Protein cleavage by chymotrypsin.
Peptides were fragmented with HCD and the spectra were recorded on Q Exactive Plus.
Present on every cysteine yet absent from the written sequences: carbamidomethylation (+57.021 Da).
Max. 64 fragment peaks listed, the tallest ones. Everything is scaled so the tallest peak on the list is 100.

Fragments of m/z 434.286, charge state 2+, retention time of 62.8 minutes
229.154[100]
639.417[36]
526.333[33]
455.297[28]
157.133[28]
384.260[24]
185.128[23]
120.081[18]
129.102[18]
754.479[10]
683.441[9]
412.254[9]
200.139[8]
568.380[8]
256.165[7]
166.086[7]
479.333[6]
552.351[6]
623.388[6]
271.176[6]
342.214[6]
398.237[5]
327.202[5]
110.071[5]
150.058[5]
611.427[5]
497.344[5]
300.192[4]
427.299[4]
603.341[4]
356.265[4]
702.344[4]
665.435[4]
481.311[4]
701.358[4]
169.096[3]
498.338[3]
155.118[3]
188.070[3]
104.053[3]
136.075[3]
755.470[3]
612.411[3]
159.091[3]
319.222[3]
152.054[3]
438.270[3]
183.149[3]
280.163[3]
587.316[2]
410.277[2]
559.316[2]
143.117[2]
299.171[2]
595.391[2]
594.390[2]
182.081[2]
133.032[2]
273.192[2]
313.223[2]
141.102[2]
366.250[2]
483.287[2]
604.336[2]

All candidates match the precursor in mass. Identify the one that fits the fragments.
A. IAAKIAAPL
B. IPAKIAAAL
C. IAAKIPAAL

A fits best. b and y ions matched to peaks: 11 for A, 4 for B and 9 for C.

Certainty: 0.99
Peak assignments:
141.102	AP-CO internal
157.133	a2
169.096	AP internal
185.128	b2
200.139	AK internal
229.154	y2
256.165	b3
271.176	AAK internal
300.192	y3
313.223	AKI internal
356.265	a4
366.250	b4-H2O
384.260	b4
479.333	b5-H2O
497.344	b5
568.380	b6
611.427	a7
612.411	y6
639.417	b7
683.441	y7
754.479	y8